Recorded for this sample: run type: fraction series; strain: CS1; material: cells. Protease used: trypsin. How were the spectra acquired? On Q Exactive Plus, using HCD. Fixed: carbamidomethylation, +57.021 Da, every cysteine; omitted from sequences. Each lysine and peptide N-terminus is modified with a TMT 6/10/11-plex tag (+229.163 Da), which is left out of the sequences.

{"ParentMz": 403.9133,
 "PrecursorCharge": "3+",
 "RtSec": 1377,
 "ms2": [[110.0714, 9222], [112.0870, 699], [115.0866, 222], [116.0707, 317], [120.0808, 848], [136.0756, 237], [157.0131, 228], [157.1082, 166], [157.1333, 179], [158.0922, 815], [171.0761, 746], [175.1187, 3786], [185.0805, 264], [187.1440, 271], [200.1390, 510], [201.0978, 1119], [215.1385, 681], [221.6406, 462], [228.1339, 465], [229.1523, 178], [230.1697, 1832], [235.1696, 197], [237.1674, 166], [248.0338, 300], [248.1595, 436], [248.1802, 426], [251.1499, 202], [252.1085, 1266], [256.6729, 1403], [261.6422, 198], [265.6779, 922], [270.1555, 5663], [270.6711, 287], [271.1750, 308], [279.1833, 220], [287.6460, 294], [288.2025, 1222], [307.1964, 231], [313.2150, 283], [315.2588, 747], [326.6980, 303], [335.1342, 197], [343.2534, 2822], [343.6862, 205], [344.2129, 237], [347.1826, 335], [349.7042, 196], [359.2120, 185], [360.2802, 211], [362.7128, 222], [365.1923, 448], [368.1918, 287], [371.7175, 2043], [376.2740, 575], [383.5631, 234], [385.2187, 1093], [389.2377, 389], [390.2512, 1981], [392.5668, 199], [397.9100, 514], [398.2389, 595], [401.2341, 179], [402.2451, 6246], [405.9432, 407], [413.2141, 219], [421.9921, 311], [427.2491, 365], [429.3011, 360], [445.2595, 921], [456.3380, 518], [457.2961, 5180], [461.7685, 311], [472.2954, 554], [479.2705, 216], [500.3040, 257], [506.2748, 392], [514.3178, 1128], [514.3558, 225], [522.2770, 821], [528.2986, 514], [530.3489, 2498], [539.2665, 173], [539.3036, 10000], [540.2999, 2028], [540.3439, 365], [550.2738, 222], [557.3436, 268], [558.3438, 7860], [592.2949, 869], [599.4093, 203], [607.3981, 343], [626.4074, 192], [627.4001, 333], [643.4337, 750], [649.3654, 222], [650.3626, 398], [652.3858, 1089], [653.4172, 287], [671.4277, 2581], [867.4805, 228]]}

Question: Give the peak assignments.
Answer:
175.12 y1 +R
288.20 y2 +L
402.25 y3 +N
539.30 y4 +H
270.16 y4 2+
652.39 y5 +L
326.70 y5 2+
867.48 y7 +NT
343.25 b1 +L
457.30 b2 +N
558.34 b3 +T
671.43 b4 +L
461.77 b6 2+ +HN
157.11 y1-H2O
158.09 y1-NH3
271.18 y2-NH3
385.22 y3-NH3
522.28 y4-NH3
261.64 y4-NH3 2+
653.42 b4-H2O
315.26 a1
429.30 a2
530.35 a3
643.43 a4
397.91 precursor-H2O 3+
398.24 precursor-NH3 3+
187.14 internal TL-CO
200.14 internal NL-CO
215.14 internal TL
228.13 internal NL
251.15 internal LH
252.11 internal HN
365.19 internal LHN
110.07 Imm-H
112.09 Imm-R-NH3
230.17 tag ion

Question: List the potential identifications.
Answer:
  LNTLHNLR (almost certain, 99%)

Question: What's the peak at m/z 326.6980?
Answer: The signal at m/z 326.6980 is annotated y5 2+: the last 5 residues (LHNLR), charge 2+.